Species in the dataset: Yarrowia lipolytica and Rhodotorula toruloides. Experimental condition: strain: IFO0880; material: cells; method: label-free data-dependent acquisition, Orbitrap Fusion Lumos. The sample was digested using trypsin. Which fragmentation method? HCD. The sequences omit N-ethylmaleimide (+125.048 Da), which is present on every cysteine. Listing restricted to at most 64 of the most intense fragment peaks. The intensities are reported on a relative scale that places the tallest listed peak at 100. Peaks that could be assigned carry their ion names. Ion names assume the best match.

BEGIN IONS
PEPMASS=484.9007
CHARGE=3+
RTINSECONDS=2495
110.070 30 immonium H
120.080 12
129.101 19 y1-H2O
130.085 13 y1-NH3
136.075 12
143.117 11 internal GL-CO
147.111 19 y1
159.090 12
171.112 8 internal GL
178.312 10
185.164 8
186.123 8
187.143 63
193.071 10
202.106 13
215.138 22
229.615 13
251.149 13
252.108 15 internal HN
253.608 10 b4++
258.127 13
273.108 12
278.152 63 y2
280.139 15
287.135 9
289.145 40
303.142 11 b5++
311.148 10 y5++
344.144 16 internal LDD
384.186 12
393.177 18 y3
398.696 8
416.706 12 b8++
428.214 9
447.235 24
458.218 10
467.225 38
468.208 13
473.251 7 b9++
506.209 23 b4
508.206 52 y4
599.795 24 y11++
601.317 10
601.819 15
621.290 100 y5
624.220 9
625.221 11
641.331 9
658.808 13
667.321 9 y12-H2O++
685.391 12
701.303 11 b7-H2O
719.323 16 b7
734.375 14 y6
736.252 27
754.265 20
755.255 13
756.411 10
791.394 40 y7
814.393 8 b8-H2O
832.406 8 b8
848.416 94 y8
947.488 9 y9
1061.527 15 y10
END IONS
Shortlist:
1. TH(+15.99)HNVGGLLDDMK [0.70]
2. THH(+15.99)NVGGLLDDMK [0.05]
Neutral mass: 1451.680 Da